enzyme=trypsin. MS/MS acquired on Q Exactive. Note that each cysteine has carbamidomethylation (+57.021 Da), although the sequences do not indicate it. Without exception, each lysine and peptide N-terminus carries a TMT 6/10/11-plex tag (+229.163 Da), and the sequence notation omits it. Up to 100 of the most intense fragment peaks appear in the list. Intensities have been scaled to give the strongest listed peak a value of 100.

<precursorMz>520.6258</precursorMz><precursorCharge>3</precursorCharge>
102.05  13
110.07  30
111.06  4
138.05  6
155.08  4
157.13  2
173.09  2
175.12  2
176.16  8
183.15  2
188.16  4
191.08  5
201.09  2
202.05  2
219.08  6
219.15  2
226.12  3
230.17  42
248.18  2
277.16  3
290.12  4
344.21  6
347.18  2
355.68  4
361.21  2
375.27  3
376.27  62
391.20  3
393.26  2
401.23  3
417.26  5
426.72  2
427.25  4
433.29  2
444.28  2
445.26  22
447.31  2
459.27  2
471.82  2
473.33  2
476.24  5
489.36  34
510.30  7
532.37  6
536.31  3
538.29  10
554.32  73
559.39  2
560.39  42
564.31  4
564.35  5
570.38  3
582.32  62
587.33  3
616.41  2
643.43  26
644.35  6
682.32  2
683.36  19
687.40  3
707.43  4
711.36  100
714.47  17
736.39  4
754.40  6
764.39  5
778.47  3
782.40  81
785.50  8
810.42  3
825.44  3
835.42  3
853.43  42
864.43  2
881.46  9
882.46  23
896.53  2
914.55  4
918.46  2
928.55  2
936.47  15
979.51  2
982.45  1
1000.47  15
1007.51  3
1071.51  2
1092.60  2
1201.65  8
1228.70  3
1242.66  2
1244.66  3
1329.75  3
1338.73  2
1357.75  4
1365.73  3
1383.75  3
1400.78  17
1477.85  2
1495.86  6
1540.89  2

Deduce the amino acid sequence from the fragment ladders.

The precursor appears at m/z 520.6258 with charge 3+; its neutral mass is 1558.856 Da.

Reading the y ions from the C-terminus, with water plus a proton (19.018) as the start:
y1 376.27: +357.25 = K(+229.16)
y2 489.36: +113.09 = L/I
y3 560.39: +71.03 = A
y4 707.43: +147.04 = M(+15.99)
y5 778.47: +71.04 = A
From the last y ion to the whole peptide (MH+): 781.39 = residues not identified by this step

Reading from the N-terminal end, the b series starts at a proton (1.007):
b1 344.21: +343.20 = N with the terminal +229.16
b2 445.26: +101.05 = T
b3 582.32: +137.06 = H
b4 711.36: +129.04 = E
b5 782.40: +71.04 = A
b6 853.43: +71.03 = A
b7 1000.47: +147.04 = M(+15.99)
b8 1071.51: +71.04 = A
Gap from the last b ion to MH+ - H2O: 470.34 = maybe K(+229.16) + L/I; order not shown

This spectrum was matched to NTHEAAM[Oxidation]AIK, which has a computed mass of 1558.854 Da. The masses do not tell L from I, so that choice is not read from the ladders.

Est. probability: 0.99
Explained peaks: 376.27 is y(1); 489.36 is y(2); 560.39 is y(3); 707.43 is y(4); 778.47 is y(5); 344.21 is b(1); 445.26 is b(2); 582.32 is b(3); 711.36 is b(4); 782.40 is b(5); 853.43 is b(6); 1000.47 is b(7); 1071.51 is b(8); 643.43 is y(4)-CH4SO; 714.47 is y(5)-CH4SO; 785.50 is y(6)-CH4SO; 914.55 is y(7)-CH4SO; 427.25 is b(2)-H2O; 564.31 is b(3)-H2O; 347.18 is b(4)-H2O 2+; 764.39 is b(5)-H2O; 835.42 is b(6)-H2O; 936.47 is b(7)-CH4SO; 982.45 is b(7)-H2O; 1007.51 is b(8)-CH4SO; 417.26 is a(2); 554.32 is a(3); 683.36 is a(4); 754.40 is a(5); 825.44 is a(6); 173.09 is int EA-CO; 191.08 is int AM[Oxidation]-CO; 201.09 is int EA; 219.08 is int AM[Oxidation]; 290.12 is int AAM[Oxidation]; 102.05 is imm. E; 110.07 is imm. H; 230.17 is tag ion